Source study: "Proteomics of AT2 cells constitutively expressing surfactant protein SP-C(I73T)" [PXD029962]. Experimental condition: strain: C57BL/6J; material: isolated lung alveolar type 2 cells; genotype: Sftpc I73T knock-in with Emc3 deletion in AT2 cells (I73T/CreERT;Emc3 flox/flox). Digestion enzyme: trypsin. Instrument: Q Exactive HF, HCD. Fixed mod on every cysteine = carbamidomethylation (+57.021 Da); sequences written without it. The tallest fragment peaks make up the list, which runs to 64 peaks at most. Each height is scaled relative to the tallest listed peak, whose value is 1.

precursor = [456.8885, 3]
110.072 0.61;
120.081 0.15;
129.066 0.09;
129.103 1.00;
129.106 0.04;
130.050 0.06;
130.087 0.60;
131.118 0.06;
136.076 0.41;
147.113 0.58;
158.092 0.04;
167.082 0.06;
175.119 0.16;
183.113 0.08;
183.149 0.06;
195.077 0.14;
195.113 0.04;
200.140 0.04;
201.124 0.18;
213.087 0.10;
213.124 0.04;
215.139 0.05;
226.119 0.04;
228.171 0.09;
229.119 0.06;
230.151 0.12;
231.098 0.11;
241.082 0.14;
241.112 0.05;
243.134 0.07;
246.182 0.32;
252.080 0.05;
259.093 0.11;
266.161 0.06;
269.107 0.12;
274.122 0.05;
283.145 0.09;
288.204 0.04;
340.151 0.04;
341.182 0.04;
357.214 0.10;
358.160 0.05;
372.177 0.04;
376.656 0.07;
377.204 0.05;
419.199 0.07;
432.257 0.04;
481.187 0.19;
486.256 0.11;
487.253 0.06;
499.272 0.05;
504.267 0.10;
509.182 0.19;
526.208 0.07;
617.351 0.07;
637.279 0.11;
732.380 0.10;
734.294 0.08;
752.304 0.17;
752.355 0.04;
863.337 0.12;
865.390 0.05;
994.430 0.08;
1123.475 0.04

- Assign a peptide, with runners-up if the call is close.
  (pyro)-QEMHKDLEEVK (prob. 99%)

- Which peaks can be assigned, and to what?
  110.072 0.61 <imm. H>;
120.081 0.15 <unknown>;
129.066 0.09 <unknown>;
129.103 1.00 <y1-H2O>;
129.106 0.04 <unknown>;
130.050 0.06 <unknown>;
130.087 0.60 <y1-NH3>;
131.118 0.06 <unknown>;
136.076 0.41 <unknown>;
147.113 0.58 <y1>;
158.092 0.04 <unknown>;
167.082 0.06 <unknown>;
175.119 0.16 <unknown>;
183.113 0.08 <unknown>;
183.149 0.06 <unknown>;
195.077 0.14 <unknown>;
195.113 0.04 <unknown>;
200.140 0.04 <unknown>;
201.124 0.18 <internal DL-CO>;
213.087 0.10 <a2>;
213.124 0.04 <unknown>;
215.139 0.05 <internal LE-CO>;
226.119 0.04 <unknown>;
228.171 0.09 <y2-H2O>;
229.119 0.06 <internal DL>;
230.151 0.12 <unknown>;
231.098 0.11 <internal EE-CO>;
241.082 0.14 <b2>;
241.112 0.05 <internal MH-CO>;
243.134 0.07 <internal LE>;
246.182 0.32 <y2>;
252.080 0.05 <unknown>;
259.093 0.11 <internal EE>;
266.161 0.06 <internal HK>;
269.107 0.12 <internal MH>;
274.122 0.05 <unknown>;
283.145 0.09 <unknown>;
288.204 0.04 <unknown>;
340.151 0.04 <internal DLE-H2O>;
341.182 0.04 <unknown>;
357.214 0.10 <y3-H2O>;
358.160 0.05 <internal DLE>;
372.177 0.04 <internal LEE>;
376.656 0.07 <b6²⁺>;
377.204 0.05 <unknown>;
419.199 0.07 <unknown>;
432.257 0.04 <unknown>;
481.187 0.19 <a4>;
486.256 0.11 <y4-H2O>;
487.253 0.06 <unknown>;
499.272 0.05 <y8²⁺>;
504.267 0.10 <y4>;
509.182 0.19 <b4>;
526.208 0.07 <unknown>;
617.351 0.07 <y5>;
637.279 0.11 <b5>;
732.380 0.10 <y6>;
734.294 0.08 <b6-H2O>;
752.304 0.17 <b6>;
752.355 0.04 <unknown>;
863.337 0.12 <unknown>;
865.390 0.05 <b7>;
994.430 0.08 <b8>;
1123.475 0.04 <b9>